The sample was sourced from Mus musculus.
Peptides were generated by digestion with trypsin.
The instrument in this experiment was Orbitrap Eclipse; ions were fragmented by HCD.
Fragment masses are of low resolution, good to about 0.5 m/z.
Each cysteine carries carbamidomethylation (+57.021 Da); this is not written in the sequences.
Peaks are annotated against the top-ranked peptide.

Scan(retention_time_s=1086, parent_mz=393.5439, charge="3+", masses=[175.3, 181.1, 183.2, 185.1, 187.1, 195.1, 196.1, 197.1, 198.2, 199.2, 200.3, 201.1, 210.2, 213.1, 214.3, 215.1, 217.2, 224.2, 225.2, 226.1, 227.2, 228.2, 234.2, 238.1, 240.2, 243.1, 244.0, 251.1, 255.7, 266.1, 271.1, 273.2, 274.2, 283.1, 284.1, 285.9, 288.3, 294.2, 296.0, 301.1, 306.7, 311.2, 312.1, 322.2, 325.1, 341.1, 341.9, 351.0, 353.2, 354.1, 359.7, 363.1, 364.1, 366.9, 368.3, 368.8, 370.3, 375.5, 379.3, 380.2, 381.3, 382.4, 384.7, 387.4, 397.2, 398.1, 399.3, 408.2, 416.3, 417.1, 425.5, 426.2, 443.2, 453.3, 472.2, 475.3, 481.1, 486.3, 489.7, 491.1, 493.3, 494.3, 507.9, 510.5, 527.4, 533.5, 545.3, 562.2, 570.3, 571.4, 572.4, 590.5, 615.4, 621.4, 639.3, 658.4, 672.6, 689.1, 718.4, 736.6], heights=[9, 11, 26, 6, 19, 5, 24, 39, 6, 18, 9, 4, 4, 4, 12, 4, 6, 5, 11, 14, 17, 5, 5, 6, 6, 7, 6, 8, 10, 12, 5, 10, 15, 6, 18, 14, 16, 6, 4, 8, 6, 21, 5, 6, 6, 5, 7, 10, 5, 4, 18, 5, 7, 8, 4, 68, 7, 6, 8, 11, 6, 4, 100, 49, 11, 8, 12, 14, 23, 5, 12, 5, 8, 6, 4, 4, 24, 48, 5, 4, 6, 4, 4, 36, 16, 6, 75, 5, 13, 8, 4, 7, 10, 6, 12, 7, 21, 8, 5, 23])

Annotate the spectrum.
284.1 is y2 +HK, 397.2 is y3 +L, 510.5 is y4 +L, 639.3 is y5 +E, 736.6 is y6 +P, 368.8 is y6++, 443.2 is b4, 379.3 is y3-H2O, 183.2 is b2-H2O

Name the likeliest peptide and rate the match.
EAQNPELLHK, almost certain